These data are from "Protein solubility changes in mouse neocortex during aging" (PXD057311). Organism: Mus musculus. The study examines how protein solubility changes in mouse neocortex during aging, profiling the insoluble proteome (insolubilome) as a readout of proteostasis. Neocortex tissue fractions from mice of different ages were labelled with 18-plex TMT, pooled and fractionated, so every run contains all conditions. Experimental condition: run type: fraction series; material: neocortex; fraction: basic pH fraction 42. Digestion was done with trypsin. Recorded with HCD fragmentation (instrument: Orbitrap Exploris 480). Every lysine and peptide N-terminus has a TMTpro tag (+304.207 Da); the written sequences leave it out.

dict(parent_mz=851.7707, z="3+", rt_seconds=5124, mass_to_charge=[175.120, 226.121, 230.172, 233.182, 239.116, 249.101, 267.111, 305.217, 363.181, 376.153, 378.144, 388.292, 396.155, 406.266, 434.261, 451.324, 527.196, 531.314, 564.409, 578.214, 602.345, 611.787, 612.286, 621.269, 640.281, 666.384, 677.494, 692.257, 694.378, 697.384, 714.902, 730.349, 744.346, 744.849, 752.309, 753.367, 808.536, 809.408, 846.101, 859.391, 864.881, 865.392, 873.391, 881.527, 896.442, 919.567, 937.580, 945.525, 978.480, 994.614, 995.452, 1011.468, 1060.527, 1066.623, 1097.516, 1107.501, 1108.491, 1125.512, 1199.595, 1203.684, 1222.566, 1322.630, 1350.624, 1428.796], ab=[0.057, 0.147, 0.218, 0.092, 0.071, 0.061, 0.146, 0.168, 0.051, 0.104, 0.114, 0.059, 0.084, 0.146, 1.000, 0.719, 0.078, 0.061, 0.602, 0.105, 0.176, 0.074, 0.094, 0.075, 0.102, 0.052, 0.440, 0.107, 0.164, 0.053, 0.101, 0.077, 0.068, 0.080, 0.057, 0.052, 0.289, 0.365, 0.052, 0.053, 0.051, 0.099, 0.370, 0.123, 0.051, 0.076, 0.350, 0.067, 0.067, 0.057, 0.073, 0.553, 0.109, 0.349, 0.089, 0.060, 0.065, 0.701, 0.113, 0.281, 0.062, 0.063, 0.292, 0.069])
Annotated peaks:
y1 +K: 451.32
y2 +L: 564.41
y3 +L: 677.49
y4 +M: 808.54
y5 +E: 937.58
y6 +E: 1066.62
y7 +H: 1203.68
y7²⁺: 602.35
y9 +PQ: 1428.80
y9²⁺: 714.90
y15²⁺: 1060.53
b1 +E: 434.26
b2 +P: 531.31
b3 +Y: 694.38
b4 +D: 809.41
b5 +S: 896.44
b6 +D: 1011.47
b7 +N: 1125.51
b8 +P: 1222.57
b9 +Q: 1350.62
b10²⁺ +H: 744.35
b12²⁺ +EE: 873.39
b14²⁺ +ML: 995.45
y5-H2O: 919.57
b7-H2O: 1107.50
b7-NH3: 1108.49
b12-NH3²⁺: 864.88
a1: 406.27
a3: 666.38
a7: 1097.52
a9: 1322.63
precursor-NH3³⁺: 846.10
int. PQ: 226.12
int. HE-CO: 239.12
int. HE-H2O: 249.10
int. HE: 267.11
int. PQH: 363.18
int. PYD: 376.15
int. HEE-H2O: 378.14
int. HEE: 396.16
int. HEEM: 527.20
int. PYDSD: 578.21
int. PQHEE: 621.27
int. PYDSDN: 692.26
int. PQHEEM: 752.31
cleaved tag: 305.22
b10²⁺ iso1: 744.85
Best match: EPYDSDNPQHEEMLLK
How sure: confident
Other possibilities: n/a
Mods: only the fixed ones | Cleavages seen: 15 of 15 | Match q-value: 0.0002 | Measured neutral mass: 2552.290 Da | Order taken from the database: none